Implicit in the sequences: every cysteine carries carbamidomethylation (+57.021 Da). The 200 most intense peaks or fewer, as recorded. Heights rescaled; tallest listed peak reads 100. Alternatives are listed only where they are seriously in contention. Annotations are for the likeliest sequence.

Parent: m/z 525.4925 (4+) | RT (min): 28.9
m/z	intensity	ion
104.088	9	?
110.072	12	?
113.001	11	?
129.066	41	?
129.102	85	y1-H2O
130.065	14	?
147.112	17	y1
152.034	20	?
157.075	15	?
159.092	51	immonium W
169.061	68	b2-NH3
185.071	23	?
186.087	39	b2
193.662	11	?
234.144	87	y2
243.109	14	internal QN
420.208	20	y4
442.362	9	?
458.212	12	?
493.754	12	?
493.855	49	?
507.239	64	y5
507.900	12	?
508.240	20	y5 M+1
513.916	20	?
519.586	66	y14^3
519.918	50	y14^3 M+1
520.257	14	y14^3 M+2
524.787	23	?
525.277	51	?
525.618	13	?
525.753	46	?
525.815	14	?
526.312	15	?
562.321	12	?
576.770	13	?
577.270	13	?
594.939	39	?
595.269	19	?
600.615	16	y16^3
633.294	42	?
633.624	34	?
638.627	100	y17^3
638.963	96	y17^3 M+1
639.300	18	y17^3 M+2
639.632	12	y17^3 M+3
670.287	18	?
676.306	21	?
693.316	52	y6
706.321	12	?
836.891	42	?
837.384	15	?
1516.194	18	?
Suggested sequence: GQNQDYRGGKNSTWSGESK (strong)
PTMs: none
Formula: C86H131N29O33
Monoisotopic mass: 2097.9464 Da
Precursor mass error: -2.6 ppm
Bonds covered: 8 of 18
Source protein: Nucleolin (NCL, P19338)
Location: 468-486
Organism: Homo sapiens
Precursor neutral mass: 2097.941 Da
Order taken from the database: G1-Q2, Q4-D5, Y6-T13, G16-E17

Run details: Sample origin: Homo sapiens. The study asks which proteins released by acute myeloid leukemia blasts, either as soluble secreted factors or in extracellular vesicles such as exosomes, might mediate apoptosis resistance as measured by the Anti-Apoptotic Index. This part holds 10 runs in two series (A and B, five each). The protein sample was treated with trypsin for digestion. Fragmentation: HCD.